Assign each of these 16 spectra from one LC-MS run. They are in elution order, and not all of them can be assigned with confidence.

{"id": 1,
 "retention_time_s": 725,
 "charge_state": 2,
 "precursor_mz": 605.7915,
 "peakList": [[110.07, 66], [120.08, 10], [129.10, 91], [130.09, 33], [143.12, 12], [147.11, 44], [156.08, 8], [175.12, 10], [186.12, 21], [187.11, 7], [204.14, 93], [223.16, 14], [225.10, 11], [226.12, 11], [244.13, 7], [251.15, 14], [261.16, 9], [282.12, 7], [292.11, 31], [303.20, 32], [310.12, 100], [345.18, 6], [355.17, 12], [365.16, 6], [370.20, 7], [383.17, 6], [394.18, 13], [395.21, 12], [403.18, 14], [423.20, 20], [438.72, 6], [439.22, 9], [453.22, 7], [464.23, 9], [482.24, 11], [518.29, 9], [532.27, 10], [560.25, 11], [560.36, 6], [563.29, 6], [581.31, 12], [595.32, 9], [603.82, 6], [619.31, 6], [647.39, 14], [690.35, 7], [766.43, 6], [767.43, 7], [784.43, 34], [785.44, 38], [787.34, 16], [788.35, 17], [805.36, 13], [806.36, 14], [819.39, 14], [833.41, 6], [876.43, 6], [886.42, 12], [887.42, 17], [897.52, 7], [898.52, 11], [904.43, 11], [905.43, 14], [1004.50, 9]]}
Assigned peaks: 120.08 is immonium F; 129.10 is y1-H2O; 130.09 is y1-NH3; 147.11 is y1; 244.13 is y2-NH3; 261.16 is y2; 532.27 is y9++; 619.31 is b5; 690.35 is b6; 788.35 is y7-H2O; 806.36 is y7; 819.39 is b7
Plausible peptides:
1) FEKE(me)AAEMNK (prob. 85%)
Mods: methylation on E4
Backbone bonds with an ion: 7 of 9

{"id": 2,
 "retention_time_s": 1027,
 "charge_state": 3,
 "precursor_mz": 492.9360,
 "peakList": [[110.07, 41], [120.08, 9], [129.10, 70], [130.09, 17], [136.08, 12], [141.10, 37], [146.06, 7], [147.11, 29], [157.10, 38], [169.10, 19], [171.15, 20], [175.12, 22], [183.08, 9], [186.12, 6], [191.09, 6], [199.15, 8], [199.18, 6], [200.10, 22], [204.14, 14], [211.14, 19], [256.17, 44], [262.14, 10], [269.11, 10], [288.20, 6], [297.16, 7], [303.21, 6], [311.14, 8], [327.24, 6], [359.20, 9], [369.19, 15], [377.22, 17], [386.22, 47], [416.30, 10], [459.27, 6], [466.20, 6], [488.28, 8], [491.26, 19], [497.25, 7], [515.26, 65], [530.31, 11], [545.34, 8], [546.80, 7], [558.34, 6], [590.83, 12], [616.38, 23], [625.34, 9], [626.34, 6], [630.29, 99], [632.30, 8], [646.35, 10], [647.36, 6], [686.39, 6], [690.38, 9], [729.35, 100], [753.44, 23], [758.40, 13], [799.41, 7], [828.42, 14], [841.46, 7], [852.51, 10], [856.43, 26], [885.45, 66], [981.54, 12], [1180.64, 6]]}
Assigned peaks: 110.07 is immonium H; 129.10 is y1-H2O; 130.09 is y1-NH3; 141.10 is a2; 147.11 is y1; 169.10 is b2; 297.16 is b3; 377.22 is y6++; 416.30 is y3; 545.34 is y4; 590.83 is y10++; 616.38 is y5; 646.35 is y11-NH3++; 690.38 is y12++; 753.44 is y6; 852.51 is y7; 981.54 is y8; 1180.64 is y10
Plausible peptides:
1) PAQAQEVHAELRK (prob. 99%)
Mods: none
Backbone bonds with an ion: 10 of 12
Cleavage: one end was not made by the enzyme

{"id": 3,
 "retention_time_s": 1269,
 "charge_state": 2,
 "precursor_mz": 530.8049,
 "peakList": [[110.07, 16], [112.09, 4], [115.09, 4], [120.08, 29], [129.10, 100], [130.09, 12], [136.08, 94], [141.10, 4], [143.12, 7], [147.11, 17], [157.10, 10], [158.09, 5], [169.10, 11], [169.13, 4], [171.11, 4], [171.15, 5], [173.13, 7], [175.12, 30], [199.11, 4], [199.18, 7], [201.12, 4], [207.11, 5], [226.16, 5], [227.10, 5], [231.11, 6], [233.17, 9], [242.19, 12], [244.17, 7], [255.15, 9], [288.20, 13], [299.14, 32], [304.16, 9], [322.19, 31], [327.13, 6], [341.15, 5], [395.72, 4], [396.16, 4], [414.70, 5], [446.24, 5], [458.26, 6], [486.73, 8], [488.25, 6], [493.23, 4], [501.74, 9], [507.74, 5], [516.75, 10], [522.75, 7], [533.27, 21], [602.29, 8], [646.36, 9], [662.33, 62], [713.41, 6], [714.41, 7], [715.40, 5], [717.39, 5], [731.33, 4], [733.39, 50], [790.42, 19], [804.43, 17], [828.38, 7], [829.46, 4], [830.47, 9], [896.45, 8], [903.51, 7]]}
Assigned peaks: 112.09 is immonium R-NH3; 120.08 is immonium F; 129.10 is a2; 157.10 is b2; 158.09 is y1-NH3; 175.12 is y1; 242.19 is a3; 322.19 is y2; 341.15 is int. PQD; 395.72 is y6++; 662.33 is y5; 790.42 is y6; 903.51 is y7
Plausible peptides:
1) GVLKPQDFR isolated at M+1 (prob. 95%)
Mods: none
Backbone bonds with an ion: 5 of 8

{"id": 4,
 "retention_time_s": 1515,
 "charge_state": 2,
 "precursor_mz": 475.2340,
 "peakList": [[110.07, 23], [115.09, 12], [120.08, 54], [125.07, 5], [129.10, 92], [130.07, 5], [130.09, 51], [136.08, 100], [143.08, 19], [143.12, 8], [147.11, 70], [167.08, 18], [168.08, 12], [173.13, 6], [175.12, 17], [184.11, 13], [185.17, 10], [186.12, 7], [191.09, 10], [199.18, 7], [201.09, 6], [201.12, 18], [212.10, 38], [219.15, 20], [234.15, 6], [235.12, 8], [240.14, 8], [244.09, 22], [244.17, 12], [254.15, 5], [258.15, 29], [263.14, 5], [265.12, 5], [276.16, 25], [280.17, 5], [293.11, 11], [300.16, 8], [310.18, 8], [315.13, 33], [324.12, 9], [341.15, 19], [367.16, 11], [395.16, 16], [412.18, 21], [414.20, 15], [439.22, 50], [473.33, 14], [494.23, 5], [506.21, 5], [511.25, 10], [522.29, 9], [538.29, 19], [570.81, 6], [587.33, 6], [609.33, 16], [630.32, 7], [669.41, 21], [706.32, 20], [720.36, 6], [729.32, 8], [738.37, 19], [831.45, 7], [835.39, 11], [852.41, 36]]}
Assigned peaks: 129.10 is y1-H2O; 130.09 is y1-NH3; 136.08 is immonium Y; 147.11 is y1; 184.11 is a2; 201.09 is int. EA; 212.10 is b2; 244.09 is int. NE; 258.15 is y2-H2O; 263.14 is int. VY; 265.12 is int. YE-CO; 276.16 is y2; 293.11 is int. YE; 300.16 is int. EAV; 315.13 is int. NEA; 324.12 is b3-NH3; 341.15 is b3; 395.16 is b4-NH3; 412.18 is b4; 414.20 is int. NEAV; 439.22 is y3; 494.23 is b5-NH3; 511.25 is b5; 538.29 is y4; 609.33 is y5; 720.36 is y6-H2O; 738.37 is y6; 835.39 is y7-NH3; 852.41 is y7
Plausible peptides:
1) PNEAVYEK (prob. 99%)
Mods: none
Backbone bonds with an ion: 7 of 7
Cleavage: one end was not made by the enzyme

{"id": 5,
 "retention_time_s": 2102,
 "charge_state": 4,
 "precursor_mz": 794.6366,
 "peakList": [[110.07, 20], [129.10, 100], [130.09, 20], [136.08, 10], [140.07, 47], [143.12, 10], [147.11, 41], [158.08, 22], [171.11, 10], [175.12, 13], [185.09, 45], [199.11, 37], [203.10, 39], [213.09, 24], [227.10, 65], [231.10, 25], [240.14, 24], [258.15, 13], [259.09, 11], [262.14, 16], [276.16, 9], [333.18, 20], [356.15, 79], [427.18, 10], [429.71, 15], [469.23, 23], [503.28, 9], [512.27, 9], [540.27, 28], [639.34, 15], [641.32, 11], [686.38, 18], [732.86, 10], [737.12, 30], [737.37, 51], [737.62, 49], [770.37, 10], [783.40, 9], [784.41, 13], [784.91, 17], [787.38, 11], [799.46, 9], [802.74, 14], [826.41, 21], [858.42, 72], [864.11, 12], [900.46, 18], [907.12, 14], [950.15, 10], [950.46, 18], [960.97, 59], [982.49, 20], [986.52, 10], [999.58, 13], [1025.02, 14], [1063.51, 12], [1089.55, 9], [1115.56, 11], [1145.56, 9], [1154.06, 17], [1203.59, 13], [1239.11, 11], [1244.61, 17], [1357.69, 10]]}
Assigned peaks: 129.10 is y1-H2O; 130.09 is y1-NH3; 147.11 is y1; 203.10 is a2; 213.09 is b2-H2O; 231.10 is b2; 262.14 is y2; 333.18 is y3; 356.15 is int. PEE; 427.18 is int. EEPA; 469.23 is int. PEEL; 512.27 is y5-NH3; 540.27 is int. PEELA; 639.34 is int. PEELAV; 641.32 is y6-NH3; 737.12 is y26++++; 737.37 is y26++++ isotope; 737.62 is y26++++ 2nd isotope; 770.37 is b7; 783.40 is y14++; 787.38 is y7; 802.74 is y21+++; 826.41 is y22+++; 864.11 is y23+++; 907.12 is y24+++; 950.15 is y25+++; 960.97 is y17++; 982.49 is y26+++; 1025.02 is y18++; 1089.55 is y19++; 1145.56 is y20-NH3++; 1154.06 is y20++; 1203.59 is y21++; 1239.11 is y22++
Plausible peptides:
1) ETPEELAVEEKPEEPAIE(me)EKPEEPVADK (prob. 30%)
2) ETPEELAVEEKPEEPAIEE(me)KPEEPVADK (prob. 30%)
3) ETPEELAVEEKPEEPAIEEK(me)PEEPVADK (prob. 15%)
4) ETPEELAVEEKPE(me)EPAIEEKPEEPVADK (prob. 5%)
The peaks do not settle the modification site.

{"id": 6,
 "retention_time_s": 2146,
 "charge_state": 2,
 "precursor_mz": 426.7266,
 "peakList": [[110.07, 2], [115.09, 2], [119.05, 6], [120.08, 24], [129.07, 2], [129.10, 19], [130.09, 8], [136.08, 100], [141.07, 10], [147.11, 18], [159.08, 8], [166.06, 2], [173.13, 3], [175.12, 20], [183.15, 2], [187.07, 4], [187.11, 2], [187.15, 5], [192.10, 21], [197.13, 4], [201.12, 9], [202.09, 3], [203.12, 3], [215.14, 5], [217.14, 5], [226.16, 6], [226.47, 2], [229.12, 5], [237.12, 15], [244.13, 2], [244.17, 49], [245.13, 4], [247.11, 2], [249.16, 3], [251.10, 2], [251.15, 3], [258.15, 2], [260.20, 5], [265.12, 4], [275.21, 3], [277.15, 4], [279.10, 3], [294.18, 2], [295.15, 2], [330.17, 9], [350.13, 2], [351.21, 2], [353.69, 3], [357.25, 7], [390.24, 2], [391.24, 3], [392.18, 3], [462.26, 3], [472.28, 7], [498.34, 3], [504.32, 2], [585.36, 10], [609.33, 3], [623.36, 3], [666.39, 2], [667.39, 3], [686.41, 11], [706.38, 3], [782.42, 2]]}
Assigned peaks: 129.10 is y1-H2O; 130.09 is y1-NH3; 136.08 is immonium Y; 147.11 is y1; 159.08 is a2; 187.07 is b2; 275.21 is y2; 350.13 is b3; 390.24 is y3; 392.18 is int. DYI; 666.39 is y5
Plausible peptides:
1) ADYIDKK (prob. 35%)

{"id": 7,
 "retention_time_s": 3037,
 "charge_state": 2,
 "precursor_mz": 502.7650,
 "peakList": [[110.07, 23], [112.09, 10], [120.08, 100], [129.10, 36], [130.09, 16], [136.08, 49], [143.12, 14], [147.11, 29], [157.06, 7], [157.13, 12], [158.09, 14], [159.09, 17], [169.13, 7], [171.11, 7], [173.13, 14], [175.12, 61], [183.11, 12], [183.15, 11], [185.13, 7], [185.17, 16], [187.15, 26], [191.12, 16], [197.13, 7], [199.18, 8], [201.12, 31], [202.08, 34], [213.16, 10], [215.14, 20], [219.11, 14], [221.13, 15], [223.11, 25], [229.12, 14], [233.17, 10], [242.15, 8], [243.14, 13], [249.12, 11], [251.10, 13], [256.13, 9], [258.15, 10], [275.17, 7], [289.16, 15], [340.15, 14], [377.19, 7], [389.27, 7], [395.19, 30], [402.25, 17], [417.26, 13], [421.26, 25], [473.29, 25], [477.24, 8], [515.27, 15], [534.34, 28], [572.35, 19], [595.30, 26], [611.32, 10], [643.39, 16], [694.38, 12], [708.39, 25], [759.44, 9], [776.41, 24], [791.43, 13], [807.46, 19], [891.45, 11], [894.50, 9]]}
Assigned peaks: 112.09 is immonium R-NH3; 120.08 is immonium F; 158.09 is y1-NH3; 175.12 is y1; 201.12 is a2; 229.12 is b2; 340.15 is b3; 421.26 is y3; 534.34 is y4; 776.41 is y6; 891.45 is y7
Plausible peptides:
1) LDE(-h2o)MIVFR (prob. 90%)
Mods: dehydration on E3
Backbone bonds with an ion: 6 of 7

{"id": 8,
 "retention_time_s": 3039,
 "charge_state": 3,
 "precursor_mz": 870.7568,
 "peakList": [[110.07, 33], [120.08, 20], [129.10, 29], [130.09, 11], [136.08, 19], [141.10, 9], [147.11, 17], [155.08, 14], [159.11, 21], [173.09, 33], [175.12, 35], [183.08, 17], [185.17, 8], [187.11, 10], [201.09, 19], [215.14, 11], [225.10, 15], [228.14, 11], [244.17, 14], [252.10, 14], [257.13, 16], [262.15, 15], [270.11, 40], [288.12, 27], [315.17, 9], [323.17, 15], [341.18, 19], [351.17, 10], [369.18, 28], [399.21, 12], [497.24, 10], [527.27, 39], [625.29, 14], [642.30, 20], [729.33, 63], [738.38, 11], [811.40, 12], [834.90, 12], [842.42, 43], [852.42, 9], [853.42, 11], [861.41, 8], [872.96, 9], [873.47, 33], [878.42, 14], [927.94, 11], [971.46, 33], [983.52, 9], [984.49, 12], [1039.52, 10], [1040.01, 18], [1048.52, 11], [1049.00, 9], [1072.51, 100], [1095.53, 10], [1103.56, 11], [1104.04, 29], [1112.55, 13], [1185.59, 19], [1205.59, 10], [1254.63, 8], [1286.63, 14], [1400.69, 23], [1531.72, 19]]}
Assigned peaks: 110.07 is immonium H; 159.11 is int. SV-CO; 173.09 is a2; 175.12 is y1; 183.08 is b2-H2O; 187.11 is int. SV; 201.09 is b2; 215.14 is int. TI; 225.10 is int. SH; 228.14 is int. VQ; 257.13 is int. QQ; 262.15 is y2; 270.11 is b3-H2O; 288.12 is b3; 315.17 is int. SVQ; 369.18 is b4-H2O; 399.21 is y3; 497.24 is b5-H2O; 527.27 is y4; 625.29 is b6-H2O; 642.30 is y5; 729.33 is y6; 738.38 is b7-H2O; 811.40 is b15-H2O++; 834.90 is y14++; 842.42 is y7; 878.42 is y15++; 927.94 is y16++; 971.46 is y8; 984.49 is y17++; 1039.52 is y18-H2O++; 1040.01 is y18-NH3++; 1048.52 is y18++; 1072.51 is y9; 1104.04 is y19-NH3++; 1112.55 is y19++; 1185.59 is y10; 1205.59 is y21++; 1286.63 is y11; 1400.69 is y12; 1531.72 is y13
Plausible peptides:
1) EASVQQLVSHMNTITELSDQHSR (prob. 75%)

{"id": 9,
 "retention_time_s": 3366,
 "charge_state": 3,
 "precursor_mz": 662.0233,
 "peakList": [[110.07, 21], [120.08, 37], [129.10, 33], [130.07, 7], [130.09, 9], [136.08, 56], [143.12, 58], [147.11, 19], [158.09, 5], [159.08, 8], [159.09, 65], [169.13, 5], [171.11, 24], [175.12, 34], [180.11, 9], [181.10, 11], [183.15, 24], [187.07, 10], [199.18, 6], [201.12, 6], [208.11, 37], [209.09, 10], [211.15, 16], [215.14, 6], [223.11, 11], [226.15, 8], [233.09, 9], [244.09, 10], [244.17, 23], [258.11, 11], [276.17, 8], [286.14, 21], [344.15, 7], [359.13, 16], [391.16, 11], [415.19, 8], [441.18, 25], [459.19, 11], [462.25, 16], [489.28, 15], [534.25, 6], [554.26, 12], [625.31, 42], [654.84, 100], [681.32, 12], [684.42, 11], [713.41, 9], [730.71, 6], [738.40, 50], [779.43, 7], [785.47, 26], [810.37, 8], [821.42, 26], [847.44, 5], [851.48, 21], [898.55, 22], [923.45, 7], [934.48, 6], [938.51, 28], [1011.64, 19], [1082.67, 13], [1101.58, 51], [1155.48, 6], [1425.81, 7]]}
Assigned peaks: 129.10 is y1-H2O; 130.09 is y1-NH3; 143.12 is a2; 147.11 is y1; 171.11 is b2; 258.11 is int. DAA; 286.14 is b3; 415.19 is int. N(deam)DLA; 684.42 is y6; 713.41 is y13++; 785.47 is y7; 821.42 is b16++; 898.55 is y8; 1011.64 is y9; 1082.67 is y10; 1425.81 is y13
Plausible peptides:
1) GLDAAMN(deam)DLALITGQRPVK (prob. 95%)
Mods: deamidation on N7
Backbone bonds with an ion: 10 of 18

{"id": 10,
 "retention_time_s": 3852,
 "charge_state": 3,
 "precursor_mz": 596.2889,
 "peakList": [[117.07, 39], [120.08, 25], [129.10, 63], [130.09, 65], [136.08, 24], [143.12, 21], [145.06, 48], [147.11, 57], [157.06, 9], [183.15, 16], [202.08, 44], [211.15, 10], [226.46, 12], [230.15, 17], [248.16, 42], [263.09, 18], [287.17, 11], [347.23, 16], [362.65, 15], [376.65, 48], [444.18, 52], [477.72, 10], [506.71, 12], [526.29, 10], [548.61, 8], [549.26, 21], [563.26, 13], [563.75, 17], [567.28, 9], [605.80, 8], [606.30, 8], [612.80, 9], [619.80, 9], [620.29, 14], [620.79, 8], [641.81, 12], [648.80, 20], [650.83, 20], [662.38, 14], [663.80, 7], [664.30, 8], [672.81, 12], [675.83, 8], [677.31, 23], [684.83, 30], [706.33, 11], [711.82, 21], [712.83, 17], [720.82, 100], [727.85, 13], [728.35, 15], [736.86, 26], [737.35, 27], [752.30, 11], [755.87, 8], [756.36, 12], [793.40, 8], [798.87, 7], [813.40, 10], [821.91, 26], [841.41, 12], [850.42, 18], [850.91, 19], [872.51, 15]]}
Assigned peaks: 117.07 is a2; 129.10 is y1-H2O; 130.09 is y1-NH3; 136.08 is immonium Y; 145.06 is b2; 147.11 is y1; 202.08 is b3; 230.15 is y2-H2O; 248.16 is y2; 347.23 is y3; 526.29 is int. PLISD; 662.38 is y6; 727.85 is y13-H2O++; 728.35 is y13-H2O++ isotope; 736.86 is y13++; 737.35 is y13++ isotope; 752.30 is b8; 793.40 is y14++; 813.40 is y15-NH3++; 821.91 is y15++; 841.41 is y16-H2O++; 850.42 is y16++; 872.51 is y8
Plausible peptides:
1) SGGLGDLNYPLISDVTK with a calcium ion in place of two protons (+37.947 Da) (unlocalised) (prob. 90%)

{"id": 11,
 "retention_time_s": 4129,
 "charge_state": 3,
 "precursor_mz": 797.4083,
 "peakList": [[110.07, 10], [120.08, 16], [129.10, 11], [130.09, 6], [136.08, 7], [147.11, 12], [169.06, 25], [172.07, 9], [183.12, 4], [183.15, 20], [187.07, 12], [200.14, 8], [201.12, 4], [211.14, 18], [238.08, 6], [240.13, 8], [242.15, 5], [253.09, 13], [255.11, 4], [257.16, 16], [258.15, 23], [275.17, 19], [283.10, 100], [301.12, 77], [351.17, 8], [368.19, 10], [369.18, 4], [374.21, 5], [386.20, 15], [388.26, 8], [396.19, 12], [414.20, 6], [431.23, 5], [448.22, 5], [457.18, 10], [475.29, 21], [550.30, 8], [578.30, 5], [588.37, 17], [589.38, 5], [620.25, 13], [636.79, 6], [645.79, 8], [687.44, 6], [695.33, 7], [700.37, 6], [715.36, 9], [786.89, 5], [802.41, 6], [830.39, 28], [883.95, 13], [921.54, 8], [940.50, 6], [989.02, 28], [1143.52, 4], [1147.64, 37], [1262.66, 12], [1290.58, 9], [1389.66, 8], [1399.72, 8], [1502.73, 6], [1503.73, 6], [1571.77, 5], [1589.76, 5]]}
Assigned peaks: 110.07 is immonium H; 120.08 is immonium F; 129.10 is y1-H2O; 130.09 is y1-NH3; 136.08 is immonium Y; 147.11 is y1; 169.06 is b2-H2O; 172.07 is int. GN; 183.12 is int. LS-H2O; 183.15 is int. LP-CO; 187.07 is b2; 201.12 is int. LS; 211.14 is int. LP; 242.15 is int. IQ; 253.09 is int. HD; 257.16 is y2-H2O; 258.15 is y2-NH3; 275.17 is y2; 283.10 is b3-H2O; 301.12 is b3; 374.21 is int. PLY; 386.20 is a4; 388.26 is y3; 396.19 is b4-H2O; 414.20 is b4; 431.23 is int. PLYG; 457.18 is int. GFHD; 475.29 is y4; 578.30 is int. PLYGF; 588.37 is y5; 687.44 is y6; 700.37 is y12++; 715.36 is int. PLYGFH; 802.41 is y14++; 883.95 is y15++; 921.54 is y8; 940.50 is y16++; 989.02 is y17++; 1147.64 is y10; 1262.66 is y11; 1399.72 is y12
Plausible peptides:
1) EGNLPLYGFHDPESFVLSIQK (prob. 99%)
Mods: none
Backbone bonds with an ion: 16 of 20

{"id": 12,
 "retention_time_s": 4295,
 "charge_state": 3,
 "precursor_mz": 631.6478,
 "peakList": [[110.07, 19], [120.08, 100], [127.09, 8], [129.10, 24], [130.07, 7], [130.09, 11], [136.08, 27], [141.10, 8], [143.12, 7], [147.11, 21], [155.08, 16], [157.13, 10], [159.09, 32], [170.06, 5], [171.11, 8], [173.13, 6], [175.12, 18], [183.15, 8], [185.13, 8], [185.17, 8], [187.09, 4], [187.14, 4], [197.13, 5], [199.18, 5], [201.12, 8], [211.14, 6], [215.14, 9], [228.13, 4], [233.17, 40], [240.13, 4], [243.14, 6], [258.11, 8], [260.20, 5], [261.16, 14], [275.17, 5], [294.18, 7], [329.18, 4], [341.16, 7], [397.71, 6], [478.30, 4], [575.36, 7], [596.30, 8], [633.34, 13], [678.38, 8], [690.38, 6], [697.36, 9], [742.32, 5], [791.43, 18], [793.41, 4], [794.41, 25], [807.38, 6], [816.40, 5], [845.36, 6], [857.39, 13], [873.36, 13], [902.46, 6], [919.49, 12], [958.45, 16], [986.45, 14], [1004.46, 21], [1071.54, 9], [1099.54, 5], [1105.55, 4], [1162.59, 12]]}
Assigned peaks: 120.08 is immonium F; 129.10 is y1-H2O; 130.09 is y1-NH3; 147.11 is y1; 157.13 is a2; 185.13 is b2; 294.18 is y2; 397.71 is y8++; 596.30 is y6; 697.36 is y7; 742.32 is b6; 794.41 is y8; 873.36 is b7; 958.45 is a8; 986.45 is b8; 1071.54 is a9; 1099.54 is b9
Plausible peptides:
1) LAMQEFMILPTGASSFK with a sodium ion in place of a proton (+21.982 Da); the site is not settled (prob. 90%)
Species: Triticum aestivum

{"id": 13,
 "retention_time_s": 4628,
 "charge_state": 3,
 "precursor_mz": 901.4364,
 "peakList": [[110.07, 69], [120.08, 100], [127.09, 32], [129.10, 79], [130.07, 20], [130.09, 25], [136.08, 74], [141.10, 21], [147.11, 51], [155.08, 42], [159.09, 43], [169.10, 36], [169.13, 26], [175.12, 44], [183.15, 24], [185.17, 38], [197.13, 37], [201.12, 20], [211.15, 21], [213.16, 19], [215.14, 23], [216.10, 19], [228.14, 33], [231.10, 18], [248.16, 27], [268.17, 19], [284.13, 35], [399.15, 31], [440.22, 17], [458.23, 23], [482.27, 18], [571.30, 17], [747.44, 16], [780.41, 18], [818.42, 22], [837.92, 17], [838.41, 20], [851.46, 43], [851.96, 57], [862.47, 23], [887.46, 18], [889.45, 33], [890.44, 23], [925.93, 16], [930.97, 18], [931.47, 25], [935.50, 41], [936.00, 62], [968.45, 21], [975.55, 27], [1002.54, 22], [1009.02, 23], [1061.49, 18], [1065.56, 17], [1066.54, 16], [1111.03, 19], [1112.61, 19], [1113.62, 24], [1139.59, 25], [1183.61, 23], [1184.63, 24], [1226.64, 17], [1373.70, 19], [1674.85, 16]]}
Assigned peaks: 110.07 is immonium H; 127.09 is a2; 129.10 is y1-H2O; 130.09 is y1-NH3; 136.08 is immonium Y; 147.11 is y1; 155.08 is b2; 159.09 is immonium W; 248.16 is y2; 268.17 is b3; 440.22 is int. LDNP; 482.27 is y4; 968.45 is b18++; 1061.49 is b19++; 1066.54 is y9; 1111.03 is b20++
Plausible peptides:
1) GPLENLLDHLDNPVANNAWVYATK, carrying a potassium ion in place of a proton (+37.956 Da) at an undetermined site (prob. 40%)

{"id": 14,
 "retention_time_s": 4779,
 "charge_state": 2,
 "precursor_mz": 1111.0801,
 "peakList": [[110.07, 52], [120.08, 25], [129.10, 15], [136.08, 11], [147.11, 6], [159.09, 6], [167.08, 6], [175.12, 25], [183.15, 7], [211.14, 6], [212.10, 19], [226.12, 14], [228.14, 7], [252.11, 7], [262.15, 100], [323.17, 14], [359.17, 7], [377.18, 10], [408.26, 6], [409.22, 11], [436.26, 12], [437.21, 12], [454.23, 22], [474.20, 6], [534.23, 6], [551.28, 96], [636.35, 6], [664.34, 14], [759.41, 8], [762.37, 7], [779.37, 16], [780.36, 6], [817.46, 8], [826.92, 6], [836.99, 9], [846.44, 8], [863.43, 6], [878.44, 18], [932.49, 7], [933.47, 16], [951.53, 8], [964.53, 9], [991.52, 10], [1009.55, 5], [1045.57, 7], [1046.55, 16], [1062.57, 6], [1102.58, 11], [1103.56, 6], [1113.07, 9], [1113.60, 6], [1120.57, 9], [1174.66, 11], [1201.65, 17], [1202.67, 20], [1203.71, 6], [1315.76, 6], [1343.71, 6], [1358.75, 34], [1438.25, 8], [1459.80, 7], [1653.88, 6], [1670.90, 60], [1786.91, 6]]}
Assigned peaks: 120.08 is immonium F; 175.12 is y1; 228.14 is int. GGL; 323.17 is b3; 408.26 is a4; 436.26 is b4; 454.23 is int. PQLD; 551.28 is b5; 762.37 is b7; 817.46 is y9; 863.43 is b8; 964.53 is y10; 1062.57 is y21++; 1102.58 is parent-NH3++; 1174.66 is y12; 1358.75 is y14; 1459.80 is y15; 1653.88 is y17-NH3; 1670.90 is y17
Plausible peptides:
1) PPQLDPNTPSPIFGGSTGGLLR (prob. 90%)
Mods: none
Backbone bonds with an ion: 10 of 21
Cleavage: one end was not made by the enzyme

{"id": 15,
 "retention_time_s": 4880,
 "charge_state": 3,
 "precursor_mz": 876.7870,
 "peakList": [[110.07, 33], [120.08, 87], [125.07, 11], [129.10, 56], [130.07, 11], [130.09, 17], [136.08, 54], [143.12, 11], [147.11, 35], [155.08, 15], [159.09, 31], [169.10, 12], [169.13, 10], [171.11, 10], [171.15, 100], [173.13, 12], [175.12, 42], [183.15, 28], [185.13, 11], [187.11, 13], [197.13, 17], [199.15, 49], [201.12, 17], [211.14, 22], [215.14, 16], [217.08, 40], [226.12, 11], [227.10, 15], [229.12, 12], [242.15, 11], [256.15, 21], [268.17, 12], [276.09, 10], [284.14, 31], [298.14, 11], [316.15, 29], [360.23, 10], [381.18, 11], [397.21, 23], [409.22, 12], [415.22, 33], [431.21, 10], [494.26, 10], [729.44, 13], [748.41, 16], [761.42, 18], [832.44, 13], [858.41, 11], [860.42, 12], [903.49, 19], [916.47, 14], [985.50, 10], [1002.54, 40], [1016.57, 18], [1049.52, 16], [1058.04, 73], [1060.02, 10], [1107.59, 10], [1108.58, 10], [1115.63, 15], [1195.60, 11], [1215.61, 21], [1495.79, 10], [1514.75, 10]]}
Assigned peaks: 120.08 is immonium F; 129.10 is y1-H2O; 130.09 is y1-NH3; 136.08 is immonium Y; 143.12 is int. GI-CO; 147.11 is y1; 159.09 is immonium W; 169.10 is int. VS-H2O; 169.13 is int. VP-CO; 171.11 is int. GI; 171.15 is a2; 187.11 is int. VS; 197.13 is int. VP; 199.15 is b2; 201.12 is int. EV-CO; 215.14 is int. TL; 217.08 is int. SE; 229.12 is int. EV; 242.15 is int. LQ; 256.15 is int. PW-CO; 268.17 is b3-H2O; 284.14 is int. PW; 298.14 is int. VSE-H2O; 316.15 is int. VSE; 360.23 is y3; 397.21 is b4-H2O; 415.22 is b4; 431.21 is int. PWF; 729.44 is y6; 916.47 is y15++; 1049.52 is y17-NH3++; 1058.04 is y17++; 1215.61 is y20++; 1514.75 is y12
Plausible peptides:
1) VVSEVPWFGIEQEYTLLQQNVK and a sodium ion in place of a proton (+21.982 Da), position not fixed by the fragments (prob. 40%)

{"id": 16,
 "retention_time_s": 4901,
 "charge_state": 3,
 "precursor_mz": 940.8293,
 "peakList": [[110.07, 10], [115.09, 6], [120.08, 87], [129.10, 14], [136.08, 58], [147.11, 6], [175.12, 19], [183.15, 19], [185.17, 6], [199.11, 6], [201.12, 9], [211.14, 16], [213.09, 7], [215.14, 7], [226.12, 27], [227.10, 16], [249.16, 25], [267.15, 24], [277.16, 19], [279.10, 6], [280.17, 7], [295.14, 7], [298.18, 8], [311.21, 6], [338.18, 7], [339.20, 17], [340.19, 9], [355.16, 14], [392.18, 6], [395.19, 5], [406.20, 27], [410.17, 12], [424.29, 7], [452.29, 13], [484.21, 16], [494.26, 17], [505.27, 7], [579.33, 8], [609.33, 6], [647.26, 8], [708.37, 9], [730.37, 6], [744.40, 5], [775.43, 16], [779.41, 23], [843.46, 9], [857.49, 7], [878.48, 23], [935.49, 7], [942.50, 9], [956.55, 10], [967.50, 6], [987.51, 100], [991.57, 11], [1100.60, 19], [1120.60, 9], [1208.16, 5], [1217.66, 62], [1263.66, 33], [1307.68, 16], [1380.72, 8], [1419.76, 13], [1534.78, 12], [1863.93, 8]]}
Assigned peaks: 136.08 is immonium Y; 175.12 is y1; 226.12 is int. PGA; 249.16 is a2; 277.16 is b2; 338.18 is y2; 339.20 is int. LPQ; 340.19 is int. PEI; 355.16 is int. PQE; 406.20 is b3; 452.29 is int. LLPQ; 484.21 is int. PQEE; 505.27 is b4; 579.33 is y4; 609.33 is y10++; 708.37 is y5; 779.41 is y6; 843.46 is b8; 878.48 is y7; 956.55 is b9; 991.57 is y8; 1120.60 is y9; 1217.66 is y10; 1380.72 is y11; 1863.93 is y15
Plausible peptides:
1) YIEVPGALLPQEEYPEIVAEQLYR isolated at M+1 (prob. 90%)
Mods: none
Backbone bonds with an ion: 15 of 23

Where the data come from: Protein digestion was performed with trypsin. Peptides were fragmented with HCD.